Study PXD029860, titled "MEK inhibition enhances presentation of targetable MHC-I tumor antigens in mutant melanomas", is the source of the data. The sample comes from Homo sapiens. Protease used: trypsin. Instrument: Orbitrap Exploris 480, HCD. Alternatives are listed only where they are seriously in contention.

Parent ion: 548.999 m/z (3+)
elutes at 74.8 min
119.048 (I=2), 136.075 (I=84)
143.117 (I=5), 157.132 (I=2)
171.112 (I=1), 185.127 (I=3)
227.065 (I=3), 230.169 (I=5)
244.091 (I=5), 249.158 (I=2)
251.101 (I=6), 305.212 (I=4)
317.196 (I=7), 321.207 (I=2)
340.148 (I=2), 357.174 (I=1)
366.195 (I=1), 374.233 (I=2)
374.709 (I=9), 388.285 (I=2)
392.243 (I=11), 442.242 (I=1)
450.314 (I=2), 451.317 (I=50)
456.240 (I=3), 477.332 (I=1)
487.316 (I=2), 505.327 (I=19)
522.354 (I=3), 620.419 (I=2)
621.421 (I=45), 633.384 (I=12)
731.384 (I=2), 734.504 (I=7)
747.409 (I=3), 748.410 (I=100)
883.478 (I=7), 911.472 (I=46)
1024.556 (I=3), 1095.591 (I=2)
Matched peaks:
136.075	imm(Y)
143.117	int(AV-28)
157.132	int(IA-28)
171.112	int(AV)
185.127	int(IA)
244.091	int(QD)
305.212	tag ion
357.174	int(LQD)
392.243	b1
451.317	y1
477.332	a2
487.316	b2-18
505.327	b2
621.421	y3
633.384	b3
731.384	b4-17
734.504	y4
748.410	b4
883.478	a5
911.472	b5
1024.556	b6
1095.591	b7
Sequences that fit: {"[TMTpro]-SLQDYIAVK[TMTpro]": 0.99}
Modifications: a TMTpro tag on the N-terminus and a TMTpro tag on K9; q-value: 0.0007; Taxon: Homo sapiens; Neutral mass: 1643.975 Da; Cleavage: one end was not made by the enzyme; Residues the ladder does not order: none